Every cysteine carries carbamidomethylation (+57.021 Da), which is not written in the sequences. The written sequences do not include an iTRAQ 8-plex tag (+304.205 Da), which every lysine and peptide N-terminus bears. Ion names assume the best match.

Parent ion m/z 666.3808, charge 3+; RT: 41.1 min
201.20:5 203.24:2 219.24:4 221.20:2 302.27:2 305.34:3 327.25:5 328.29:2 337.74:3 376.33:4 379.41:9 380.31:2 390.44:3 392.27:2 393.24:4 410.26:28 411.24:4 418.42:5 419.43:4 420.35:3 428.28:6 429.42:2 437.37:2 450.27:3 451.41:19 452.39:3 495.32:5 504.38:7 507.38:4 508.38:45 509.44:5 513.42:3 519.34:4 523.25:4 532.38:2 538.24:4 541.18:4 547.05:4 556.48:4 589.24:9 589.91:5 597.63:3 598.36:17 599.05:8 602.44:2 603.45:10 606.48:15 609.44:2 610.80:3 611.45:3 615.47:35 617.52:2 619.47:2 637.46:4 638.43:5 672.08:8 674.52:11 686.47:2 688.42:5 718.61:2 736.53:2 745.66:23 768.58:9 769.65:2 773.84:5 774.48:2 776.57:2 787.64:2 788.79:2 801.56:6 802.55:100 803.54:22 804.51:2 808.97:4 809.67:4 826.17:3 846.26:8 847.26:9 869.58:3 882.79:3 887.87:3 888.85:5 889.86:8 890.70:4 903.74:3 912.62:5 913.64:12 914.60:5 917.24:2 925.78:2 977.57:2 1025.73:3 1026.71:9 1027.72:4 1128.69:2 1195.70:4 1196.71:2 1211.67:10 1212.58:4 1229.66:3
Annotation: 451.41 y1 +K; 508.38 y2 +G; 768.58 y4 +IF; 869.58 y5 +T; 1195.70 y9; 598.36 y9++; 376.33 b1 +A; 504.38 b2 +Q; 603.45 b3 +V; 674.52 b4 +A; 802.55 b5 +Q; 507.38 b8++ +PGG; 1128.69 b9 +D; 1229.66 b10 +T; 615.47 b10++; 745.66 b12++ +IF; 637.46 y3-H2O; 638.43 y3-NH3; 1211.67 b10-H2O; 606.48 b10-H2O++; 452.39 y1 isotope; 509.44 y2 isotope; 769.65 y4 isotope; 803.54 b5 isotope; 1196.71 y9 isotope; 1212.58 b10-H2O isotope
Sequences that fit:
  AQVAQPGGDTIFGK | confident, 99%
PTMs: only the fixed ones
Chemical formula: C75[13C]14H145N23[15N]2O26
Monoisotopic mass: 1996.1203 Da
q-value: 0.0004
Source protein: Adenosine 5'-monophosphoramidase HINT1 (Hint1, P62959)
Protein positions: 8-21
Precursor neutral mass: 1996.121 Da
Order not fixed by the main ion series: P6-G8, I11-F12

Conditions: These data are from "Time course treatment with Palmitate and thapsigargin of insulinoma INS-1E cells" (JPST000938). The sample was prepared from Rattus rattus. Experimental condition: material: INS-1E insulinoma cells; strain: INS-1E. Digest: trypsin. Instrument: LTQ Orbitrap Velos, CID. Low-resolution MS/MS; allow 0.5 m/z on fragment masses.